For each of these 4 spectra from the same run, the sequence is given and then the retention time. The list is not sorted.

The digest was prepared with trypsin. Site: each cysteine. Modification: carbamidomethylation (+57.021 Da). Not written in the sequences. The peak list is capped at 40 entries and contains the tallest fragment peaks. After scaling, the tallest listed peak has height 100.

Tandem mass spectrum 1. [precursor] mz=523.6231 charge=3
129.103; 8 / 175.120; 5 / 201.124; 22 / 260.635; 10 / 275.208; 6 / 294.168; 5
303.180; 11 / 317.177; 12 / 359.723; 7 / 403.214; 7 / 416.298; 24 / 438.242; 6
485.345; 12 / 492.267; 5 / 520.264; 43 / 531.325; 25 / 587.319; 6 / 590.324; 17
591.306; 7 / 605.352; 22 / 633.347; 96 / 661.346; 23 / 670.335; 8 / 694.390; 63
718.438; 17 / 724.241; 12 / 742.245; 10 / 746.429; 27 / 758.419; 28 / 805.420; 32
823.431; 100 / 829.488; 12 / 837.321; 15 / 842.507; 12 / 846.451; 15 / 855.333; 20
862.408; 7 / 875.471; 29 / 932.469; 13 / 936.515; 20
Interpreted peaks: {"y6": 823.431, "b5": 633.347, "y5": 694.390, "b4": 520.264, "y6-H2O": 805.420, "b7": 875.471, "b6": 746.429, "y4": 531.325, "y3": 416.298, "a5": 605.352, "y7": 936.515, "a6": 718.438, "b5^2": 317.177, "b4^2": 260.635, "y6-H2O^2": 403.214, "b7^2": 438.242, "a4": 492.267, "b2": 294.168, "y1": 175.120}
Match: HRPELIEYDKLR
Confidence: confident, 99%
Other candidates: none
Eluted at 13.4 min

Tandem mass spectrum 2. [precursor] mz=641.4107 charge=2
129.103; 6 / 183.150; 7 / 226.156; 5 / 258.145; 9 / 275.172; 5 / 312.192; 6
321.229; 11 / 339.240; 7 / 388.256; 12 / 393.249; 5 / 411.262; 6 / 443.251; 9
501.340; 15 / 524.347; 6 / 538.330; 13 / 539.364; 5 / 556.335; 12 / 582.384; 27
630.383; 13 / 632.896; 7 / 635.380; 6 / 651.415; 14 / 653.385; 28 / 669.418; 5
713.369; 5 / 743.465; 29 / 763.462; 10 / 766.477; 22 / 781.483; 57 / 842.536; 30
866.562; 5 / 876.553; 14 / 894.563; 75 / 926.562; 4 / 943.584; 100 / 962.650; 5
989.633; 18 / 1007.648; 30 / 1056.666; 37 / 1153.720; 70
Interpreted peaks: {"y8": 943.584, "b8": 894.563, "y10": 1153.720, "b7": 781.483, "y9": 1056.666, "b9": 1007.648, "y7": 842.536, "y6": 743.465, "internal-PITVLE": 653.385, "b9-H2O": 989.633, "y4": 501.340, "b8-H2O": 876.553, "y5": 630.383, "y3": 388.256, "b3-H2O": 321.229, "y2-NH3": 258.145, "internal-TVLE": 443.251, "p-NH3^2": 632.896, "b3": 339.240, "y1-H2O": 129.103, "internal-PITV": 411.262, "internal-PITVL": 524.347, "internal-PIT": 312.192, "y2": 275.172, "b2": 226.156, "y8-NH3": 926.562}
Match: KPITVLEILQK
Confidence: confident, 99%
Other candidates: none
Eluted at 19.5 min

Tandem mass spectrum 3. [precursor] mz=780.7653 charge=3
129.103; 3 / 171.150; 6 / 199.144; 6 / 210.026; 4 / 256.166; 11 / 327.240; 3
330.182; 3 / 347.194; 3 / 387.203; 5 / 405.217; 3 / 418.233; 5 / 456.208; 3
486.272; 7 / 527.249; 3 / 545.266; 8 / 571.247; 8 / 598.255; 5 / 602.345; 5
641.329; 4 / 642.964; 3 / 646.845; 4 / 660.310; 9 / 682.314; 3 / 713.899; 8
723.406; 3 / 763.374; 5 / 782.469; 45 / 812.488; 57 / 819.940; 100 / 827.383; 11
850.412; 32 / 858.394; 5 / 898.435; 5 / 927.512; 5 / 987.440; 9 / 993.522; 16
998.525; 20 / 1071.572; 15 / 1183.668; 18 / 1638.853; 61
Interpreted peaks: {"y16^2": 819.940, "y16": 1638.853, "y8": 812.488, "y12": 1183.668, "y19^2": 993.522, "y21^2": 1071.572, "b3": 256.166, "y14^2": 713.899, "a2": 171.150, "b2": 199.144, "y4": 418.233, "y9": 927.512, "y6": 602.345, "y13-NH3^2": 641.329, "y1-H2O": 129.103, "y3": 347.194, "internal-PDKD": 456.208}
Match: VVGVFTVPDKDGKADPLALAAEK
Confidence: confident, 99%
Other candidates: none
Eluted at 19.1 min

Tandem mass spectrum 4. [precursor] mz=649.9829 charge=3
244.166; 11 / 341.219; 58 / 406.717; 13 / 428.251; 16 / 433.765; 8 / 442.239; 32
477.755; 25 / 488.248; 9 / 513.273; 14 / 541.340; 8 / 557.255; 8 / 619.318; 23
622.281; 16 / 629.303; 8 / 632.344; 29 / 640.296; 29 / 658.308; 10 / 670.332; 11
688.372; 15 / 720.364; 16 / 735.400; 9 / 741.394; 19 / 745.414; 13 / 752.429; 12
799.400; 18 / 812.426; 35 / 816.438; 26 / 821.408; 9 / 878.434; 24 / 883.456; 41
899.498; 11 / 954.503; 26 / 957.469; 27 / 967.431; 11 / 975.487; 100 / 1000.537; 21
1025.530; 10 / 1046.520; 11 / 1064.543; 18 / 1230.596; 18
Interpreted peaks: {"y3": 341.219, "b6-H2O": 640.296, "y7": 816.438, "y9": 1064.543, "y7-NH3": 799.400, "y4": 428.251, "b11-NH3^2": 622.281, "y6": 688.372, "y7-CH4SO": 752.429, "y2": 244.166, "y8-CH4SO": 899.498, "y9-H2O": 1046.520, "b9-H2O": 967.431, "b6": 658.308, "b5": 557.255, "y5": 541.340}
Match: EKDSPTPETFQM(ox)LSPPK
Confidence: confident, 99%
Other candidates: none
Eluted at 15.7 min